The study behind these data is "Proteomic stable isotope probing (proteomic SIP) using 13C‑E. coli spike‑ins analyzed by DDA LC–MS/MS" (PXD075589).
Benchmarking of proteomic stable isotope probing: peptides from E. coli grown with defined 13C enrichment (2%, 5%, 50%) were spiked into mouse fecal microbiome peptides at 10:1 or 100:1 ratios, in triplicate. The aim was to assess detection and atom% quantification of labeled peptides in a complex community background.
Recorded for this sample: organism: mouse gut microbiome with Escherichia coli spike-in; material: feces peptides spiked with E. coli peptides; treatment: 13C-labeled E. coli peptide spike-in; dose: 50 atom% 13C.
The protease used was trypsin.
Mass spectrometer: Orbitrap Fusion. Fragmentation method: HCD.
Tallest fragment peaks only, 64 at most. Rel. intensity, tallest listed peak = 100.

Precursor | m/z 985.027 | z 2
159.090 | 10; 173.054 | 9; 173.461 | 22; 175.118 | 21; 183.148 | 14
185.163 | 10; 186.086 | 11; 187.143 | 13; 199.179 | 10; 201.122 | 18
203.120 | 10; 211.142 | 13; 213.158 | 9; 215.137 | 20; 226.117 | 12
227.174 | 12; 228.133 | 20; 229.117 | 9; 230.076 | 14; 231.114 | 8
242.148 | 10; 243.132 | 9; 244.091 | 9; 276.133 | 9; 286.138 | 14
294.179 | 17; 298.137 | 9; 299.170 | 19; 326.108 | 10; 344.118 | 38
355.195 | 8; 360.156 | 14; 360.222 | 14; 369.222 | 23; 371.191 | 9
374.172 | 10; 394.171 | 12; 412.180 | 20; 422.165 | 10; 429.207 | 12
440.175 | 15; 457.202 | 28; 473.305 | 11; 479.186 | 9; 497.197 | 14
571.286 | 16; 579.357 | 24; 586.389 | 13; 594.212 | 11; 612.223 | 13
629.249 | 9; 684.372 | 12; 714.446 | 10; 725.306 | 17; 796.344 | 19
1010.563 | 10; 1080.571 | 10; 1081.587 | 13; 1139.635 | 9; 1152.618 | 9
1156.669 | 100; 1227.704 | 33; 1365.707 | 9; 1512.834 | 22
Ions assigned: b2 (173.054); internal LL-CO (199.179); internal DL-CO (201.122); internal LL (227.174); internal NL (228.133); internal DL (229.117); b3 (230.076); internal LQ (242.148); internal LGD (286.138); b4-H2O (326.108); b4 (344.118); y3 (360.222); a5 (429.207); b5-NH3 (440.175); b5 (457.202); y4 (473.305); b6-NH3 (497.197); internal PTMLQ (571.286); y5 (586.389); b7-NH3 (612.223); b7 (629.249); internal PTMLQL (684.372); y6 (714.446); b8-NH3 (725.306); b9-NH3 (796.344); y10-NH3 (1139.635); y10 (1156.669); y11 (1227.704); y14 (1512.834)
Putative peptide: DGGNLGDLAPTMLQLLNVK
Confidence: 0.99
Runners-up: -
PTMs: none
Chemical formula: C85H145N23O28S
Calculated monoisotopic mass: 1968.0350 Da
Intensity explained: 54%
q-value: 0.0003
Precursor neutral mass: 1968.039 Da
Order not shown by the fragments: D1-G2, G6-D7, P10-L13, N17-K19